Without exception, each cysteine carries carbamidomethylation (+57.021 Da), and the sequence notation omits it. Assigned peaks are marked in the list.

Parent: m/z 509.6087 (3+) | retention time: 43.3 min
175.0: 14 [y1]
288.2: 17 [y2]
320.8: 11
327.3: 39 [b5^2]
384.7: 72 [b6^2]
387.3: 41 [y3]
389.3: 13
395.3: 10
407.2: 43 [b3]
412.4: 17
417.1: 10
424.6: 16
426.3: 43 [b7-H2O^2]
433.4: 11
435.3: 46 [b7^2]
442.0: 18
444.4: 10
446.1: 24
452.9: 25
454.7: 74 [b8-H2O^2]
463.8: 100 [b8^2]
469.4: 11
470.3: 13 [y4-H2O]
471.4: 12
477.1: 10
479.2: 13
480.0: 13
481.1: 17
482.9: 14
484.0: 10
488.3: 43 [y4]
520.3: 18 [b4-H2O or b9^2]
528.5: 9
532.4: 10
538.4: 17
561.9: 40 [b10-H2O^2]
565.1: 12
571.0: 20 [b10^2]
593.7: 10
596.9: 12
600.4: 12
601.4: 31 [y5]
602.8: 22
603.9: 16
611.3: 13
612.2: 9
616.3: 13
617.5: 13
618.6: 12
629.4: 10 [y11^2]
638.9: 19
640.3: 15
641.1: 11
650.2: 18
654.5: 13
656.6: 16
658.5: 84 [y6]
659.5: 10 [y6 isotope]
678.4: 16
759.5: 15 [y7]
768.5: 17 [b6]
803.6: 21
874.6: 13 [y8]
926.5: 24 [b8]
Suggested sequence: RIHMDDTGLTVLR
Match confidence: 99%
Mods: none; Elemental formula: C64H111N21O20S; Calculated mass: 1525.8035 Da; Share of listed intensity explained: 59%; Neutral mass: 1525.804 Da; Residues the ladder does not order: R1-I2, M4-D5

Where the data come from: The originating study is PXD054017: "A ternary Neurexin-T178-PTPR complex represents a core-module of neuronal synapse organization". Organisms in this study: Mus musculus and Rattus norvegicus. The sample: material: brain membrane fraction; genotype: NRX3 knockout; treatment: affinity purification with anti-NRX3; method: Orbitrap Elite, CID top10. Digestion: trypsin. MS/MS fragmentation: CID. Low-resolution MS/MS; allow 0.5 m/z on fragment masses.